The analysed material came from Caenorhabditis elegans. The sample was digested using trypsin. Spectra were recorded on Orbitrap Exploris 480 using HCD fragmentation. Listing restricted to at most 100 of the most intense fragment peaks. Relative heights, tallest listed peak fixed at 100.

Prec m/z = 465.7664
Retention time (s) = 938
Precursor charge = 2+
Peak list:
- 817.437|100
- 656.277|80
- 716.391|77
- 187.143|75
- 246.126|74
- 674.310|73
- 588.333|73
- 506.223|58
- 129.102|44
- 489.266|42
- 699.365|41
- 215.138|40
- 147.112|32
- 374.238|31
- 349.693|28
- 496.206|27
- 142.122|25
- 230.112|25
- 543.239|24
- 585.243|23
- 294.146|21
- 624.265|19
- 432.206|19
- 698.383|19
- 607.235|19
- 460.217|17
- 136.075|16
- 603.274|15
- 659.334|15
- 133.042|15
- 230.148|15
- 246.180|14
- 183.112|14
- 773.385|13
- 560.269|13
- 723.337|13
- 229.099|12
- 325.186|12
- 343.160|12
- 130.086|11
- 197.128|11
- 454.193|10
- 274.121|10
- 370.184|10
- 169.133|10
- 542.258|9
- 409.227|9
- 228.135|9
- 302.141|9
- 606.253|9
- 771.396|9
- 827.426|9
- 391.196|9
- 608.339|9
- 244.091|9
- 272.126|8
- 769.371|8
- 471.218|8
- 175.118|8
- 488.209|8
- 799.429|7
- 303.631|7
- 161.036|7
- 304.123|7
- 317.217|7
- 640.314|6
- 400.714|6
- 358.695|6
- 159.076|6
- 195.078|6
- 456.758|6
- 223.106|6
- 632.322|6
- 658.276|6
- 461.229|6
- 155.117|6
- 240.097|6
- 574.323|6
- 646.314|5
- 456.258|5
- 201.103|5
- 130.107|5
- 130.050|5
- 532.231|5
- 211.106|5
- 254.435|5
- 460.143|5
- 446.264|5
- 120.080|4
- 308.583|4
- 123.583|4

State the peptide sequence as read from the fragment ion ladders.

Precursor m/z 465.7664 at 2+ works out to 929.518 Da neutral mass.

y series read C-terminus first; origin at water plus a proton (19.018):
y1 147.112: +128.094 = K
y2 246.180: +99.068 = V
y3 317.217: +71.037 = A
y4 374.238: +57.021 = G
y5 489.266: +115.028 = D
y6 588.333: +99.067 = V
y7 716.391: +128.058 = Q
y8 817.437: +101.046 = T
Difference between MH+ and the last y ion: 113.09 = L/I

Peptide matched to the spectrum: ITQVDGAVK, computed mass 929.518 Da. Telling L from I takes more than these masses.

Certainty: 0.99
Fragment annotation:
| m/z | ion |
|---|---|
| 129.10 | y1-H2O+ |
| 130.09 | y1-NH3+ |
| 130.11 | y1-H2O+ 13C |
| 147.11 | y1+ |
| 187.14 | a2+ |
| 197.13 | b2-H2O+ |
| 215.14 | b2+ |
| 228.14 | internal GAV |
| 244.09 | internal DGA |
| 246.18 | y2+ |
| 317.22 | y3+ |
| 325.19 | b3-H2O+ |
| 343.16 | internal QVD |
| 349.69 | y7-H2O++ |
| 358.70 | y7++ |
| 374.24 | y4+ |
| 400.71 | y8-NH3++ |
| 409.23 | y8++ |
| 456.76 | parent-H2O++ |
| 489.27 | y5+ |
| 588.33 | y6+ |
| 698.38 | y7-H2O+ |
| 699.37 | y7-NH3+ |
| 716.39 | y7+ |
| 799.43 | y8-H2O+ |
| 817.44 | y8+ |